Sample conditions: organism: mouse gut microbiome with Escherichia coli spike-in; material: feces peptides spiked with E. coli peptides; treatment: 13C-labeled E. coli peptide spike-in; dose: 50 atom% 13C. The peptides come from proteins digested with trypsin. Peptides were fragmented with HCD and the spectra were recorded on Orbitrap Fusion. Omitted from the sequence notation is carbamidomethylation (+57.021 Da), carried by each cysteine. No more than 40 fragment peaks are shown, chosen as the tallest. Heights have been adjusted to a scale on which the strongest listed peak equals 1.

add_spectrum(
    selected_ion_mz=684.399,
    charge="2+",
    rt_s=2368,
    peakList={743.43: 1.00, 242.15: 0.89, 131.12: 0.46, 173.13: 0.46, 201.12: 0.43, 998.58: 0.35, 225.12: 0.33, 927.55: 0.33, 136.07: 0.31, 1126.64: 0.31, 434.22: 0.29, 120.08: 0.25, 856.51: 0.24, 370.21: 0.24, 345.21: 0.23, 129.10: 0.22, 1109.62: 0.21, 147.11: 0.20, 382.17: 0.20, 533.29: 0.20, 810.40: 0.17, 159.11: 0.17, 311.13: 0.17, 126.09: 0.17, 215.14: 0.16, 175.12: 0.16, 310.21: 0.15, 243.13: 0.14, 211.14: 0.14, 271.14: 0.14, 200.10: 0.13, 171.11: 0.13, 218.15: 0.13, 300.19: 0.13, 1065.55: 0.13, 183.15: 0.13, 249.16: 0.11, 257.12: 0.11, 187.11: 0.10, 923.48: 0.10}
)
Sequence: LQQAALPIVSEAK (near certain, 99%)
Chemical formula: C61H106N16O19; Bond coverage: 9 of 12; Precursor neutral mass: 1366.783 Da; Order not fixed by the main ion series: L1-Q2, P7-I8, S10-E11
Peak annotations: 147.11 (y1) | 218.15 (y2) | 434.22 (y4) | 533.29 (y5) | 743.43 (y7) | 856.51 (y8) | 927.55 (y9) | 998.58 (y10) | 1126.64 (y11) | 242.15 (b2) | 370.21 (b3) | 129.10 (y1-18) | 201.12 (y2-17) | 1109.62 (y11-17) | 225.12 (b2-17) | 159.11 (internal VS-28) | 183.15 (internal LP-28) | 187.11 (internal VS) | 200.10 (internal QA) | 211.14 (internal LP) | 257.12 (internal QQ) | 271.14 (internal QAA) | 300.19 (internal IVS) | 310.21 (internal PIV)